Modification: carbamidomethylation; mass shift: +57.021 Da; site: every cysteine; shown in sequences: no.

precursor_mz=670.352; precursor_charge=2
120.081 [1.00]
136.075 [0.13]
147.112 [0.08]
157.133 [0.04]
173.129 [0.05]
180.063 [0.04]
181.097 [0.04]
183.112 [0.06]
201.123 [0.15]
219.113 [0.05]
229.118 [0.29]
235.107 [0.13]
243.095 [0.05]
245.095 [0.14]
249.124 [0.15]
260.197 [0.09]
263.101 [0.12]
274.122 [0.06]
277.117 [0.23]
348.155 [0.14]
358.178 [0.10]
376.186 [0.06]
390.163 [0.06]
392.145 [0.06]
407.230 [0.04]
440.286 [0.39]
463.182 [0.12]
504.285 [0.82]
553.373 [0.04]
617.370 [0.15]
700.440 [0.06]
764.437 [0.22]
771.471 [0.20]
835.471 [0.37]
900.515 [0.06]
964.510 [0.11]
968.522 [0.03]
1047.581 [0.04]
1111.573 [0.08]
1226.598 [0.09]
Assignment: IDFEAFLPM[Oxidation]LK
Conf.: 0.99
Formula: C64H98N12O17S
Bonds covered: 10 of 10
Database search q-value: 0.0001
Source protein: Fast skeletal muscle myosin light polypeptide 3 (mylz3, Q9I8U7)
Protein positions: 66-76
Taxon: Danio rerio
Observed mass: 1338.689 Da
Stretches of unproven order: none
Assignments:
147.112 → y1
260.197 → y2
407.230 → y3
504.285 → y4
617.370 → y5
764.437 → y6
835.471 → y7
964.510 → y8
1111.573 → y9
1226.598 → y10
229.118 → b2
376.186 → b3
440.286 → y4-CH4SO
553.373 → y5-CH4SO
700.440 → y6-CH4SO
771.471 → y7-CH4SO
900.515 → y8-CH4SO
1047.581 → y9-CH4SO
358.178 → b3-H2O
201.123 → a2
219.113 → AF internal
235.107 → DF-CO internal
245.095 → PM[Oxidation] internal
249.124 → FE-CO internal
263.101 → DF internal
277.117 → FE internal
348.155 → FEA internal
392.145 → DFE internal
463.182 → DFEA internal
120.081 → imm F

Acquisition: Sample from Danio rerio. Recorded for this sample: material: larval heads. Proteolytic enzyme: trypsin. Instrument | Q Exactive. Peaks come from MaxQuant's processed lists, in which most multiply charged fragments are given as 1+.